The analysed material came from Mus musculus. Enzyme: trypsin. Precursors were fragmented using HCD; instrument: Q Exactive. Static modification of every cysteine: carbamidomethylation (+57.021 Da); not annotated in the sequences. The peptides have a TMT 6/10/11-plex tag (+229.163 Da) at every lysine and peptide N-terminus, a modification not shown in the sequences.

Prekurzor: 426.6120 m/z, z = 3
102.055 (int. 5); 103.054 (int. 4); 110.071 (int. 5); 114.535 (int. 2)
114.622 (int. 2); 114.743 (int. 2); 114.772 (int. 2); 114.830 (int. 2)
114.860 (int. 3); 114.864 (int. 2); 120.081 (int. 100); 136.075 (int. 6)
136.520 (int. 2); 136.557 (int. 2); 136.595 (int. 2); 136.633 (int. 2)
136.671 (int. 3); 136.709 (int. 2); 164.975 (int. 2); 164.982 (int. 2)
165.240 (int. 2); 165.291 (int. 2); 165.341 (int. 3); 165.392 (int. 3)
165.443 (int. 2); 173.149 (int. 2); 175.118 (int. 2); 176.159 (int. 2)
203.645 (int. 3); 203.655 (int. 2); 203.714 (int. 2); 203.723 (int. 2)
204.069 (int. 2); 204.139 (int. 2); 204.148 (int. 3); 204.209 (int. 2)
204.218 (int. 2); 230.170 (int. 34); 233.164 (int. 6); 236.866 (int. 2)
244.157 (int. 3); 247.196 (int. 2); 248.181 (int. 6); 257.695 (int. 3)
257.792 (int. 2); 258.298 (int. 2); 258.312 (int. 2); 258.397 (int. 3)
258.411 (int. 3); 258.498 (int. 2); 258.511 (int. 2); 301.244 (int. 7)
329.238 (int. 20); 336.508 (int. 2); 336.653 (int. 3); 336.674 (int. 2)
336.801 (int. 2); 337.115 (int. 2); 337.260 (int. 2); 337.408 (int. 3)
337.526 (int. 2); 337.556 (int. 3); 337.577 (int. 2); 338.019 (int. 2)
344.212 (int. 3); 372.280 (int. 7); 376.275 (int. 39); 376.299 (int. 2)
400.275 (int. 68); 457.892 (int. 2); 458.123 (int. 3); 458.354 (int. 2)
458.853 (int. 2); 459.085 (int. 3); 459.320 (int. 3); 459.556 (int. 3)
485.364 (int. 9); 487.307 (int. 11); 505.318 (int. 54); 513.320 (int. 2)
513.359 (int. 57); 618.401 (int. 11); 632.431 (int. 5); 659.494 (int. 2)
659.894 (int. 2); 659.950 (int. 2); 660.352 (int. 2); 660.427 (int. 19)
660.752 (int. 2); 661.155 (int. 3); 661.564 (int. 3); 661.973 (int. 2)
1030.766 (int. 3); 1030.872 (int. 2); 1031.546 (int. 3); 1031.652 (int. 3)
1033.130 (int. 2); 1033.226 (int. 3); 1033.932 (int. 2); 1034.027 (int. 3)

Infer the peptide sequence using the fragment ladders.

The precursor at m/z 426.6120, charge 3+, has a neutral mass of 1276.814 Da.

y series | from C-terminus | start H2O + H+ (19.018):
y1 376.275: +357.257 = K(+229.16)
y2 505.318: +129.043 = E
y3 618.401: +113.083 = L/I
Final y -> MH+: 659.42 = an unresolved gap

b ions, from the N-terminus, starting at a proton (1.007):
b1 329.238: +328.231 = V with the terminal +229.16
b2 400.275: +71.037 = A
b3 513.359: +113.084 = L/I
b4 660.427: +147.068 = F
Subtracting water and the last b ion from MH+: 599.38 = an unresolved gap

The match is the peptide VAIFIEK. Its calculated mass is 1276.816 Da. The steps do not tell L from I, so the letters chosen there are not shown by the ladders.

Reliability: 95%
Fragment ions:
102.055,immonium E
120.081,immonium F
230.170,intact tag
244.157,y2-18^2
301.244,a1
329.238,b1
372.280,a2
376.275,y1
400.275,b2
485.364,a3
487.307,y2-18
505.318,y2
513.359,b3
618.401,y3
632.431,a4
660.427,b4